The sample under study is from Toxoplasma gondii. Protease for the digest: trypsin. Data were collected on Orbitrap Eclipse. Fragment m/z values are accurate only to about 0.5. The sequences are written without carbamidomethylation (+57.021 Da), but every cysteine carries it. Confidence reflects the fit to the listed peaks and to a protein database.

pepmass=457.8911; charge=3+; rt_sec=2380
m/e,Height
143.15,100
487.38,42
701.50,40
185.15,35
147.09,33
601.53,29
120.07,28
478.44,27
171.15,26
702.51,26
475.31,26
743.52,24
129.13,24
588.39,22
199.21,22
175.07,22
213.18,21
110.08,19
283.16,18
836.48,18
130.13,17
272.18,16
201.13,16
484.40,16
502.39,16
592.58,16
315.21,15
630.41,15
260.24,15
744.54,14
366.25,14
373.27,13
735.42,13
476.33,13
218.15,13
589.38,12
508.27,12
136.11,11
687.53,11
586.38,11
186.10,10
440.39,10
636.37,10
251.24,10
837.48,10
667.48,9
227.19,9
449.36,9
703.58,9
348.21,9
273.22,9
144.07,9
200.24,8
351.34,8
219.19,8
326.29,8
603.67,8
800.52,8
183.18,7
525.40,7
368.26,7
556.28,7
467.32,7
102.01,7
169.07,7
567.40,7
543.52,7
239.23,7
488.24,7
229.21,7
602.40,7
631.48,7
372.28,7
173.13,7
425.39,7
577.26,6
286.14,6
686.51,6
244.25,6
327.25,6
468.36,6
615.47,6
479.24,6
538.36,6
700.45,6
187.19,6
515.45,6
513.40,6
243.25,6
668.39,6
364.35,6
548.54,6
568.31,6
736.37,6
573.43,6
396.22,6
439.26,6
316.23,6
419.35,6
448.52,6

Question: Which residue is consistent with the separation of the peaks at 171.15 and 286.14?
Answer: For a gap of 114.99, the match is aspartate (D), with residue mass 115.03.

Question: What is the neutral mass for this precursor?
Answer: 1370.651 Da, the result of (m/z minus 1.00728) times 3.

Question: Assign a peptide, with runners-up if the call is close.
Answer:
1. GLDLHTVCEEAK, 0.99

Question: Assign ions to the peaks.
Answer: 110.08 imm(H) | 129.13 y1-H2O | 143.15 a2 | 147.09 y1 | 171.15 b2 | 201.13 y2-NH3 | 218.15 y2 | 286.14 b3 | 368.26 y6^2+ | 487.38 y8^2+ | 513.40 b9^2+ | 601.53 y10^2+ | 636.37 y5 | 735.42 y6 | 836.48 y7 | 837.48 y7 M+1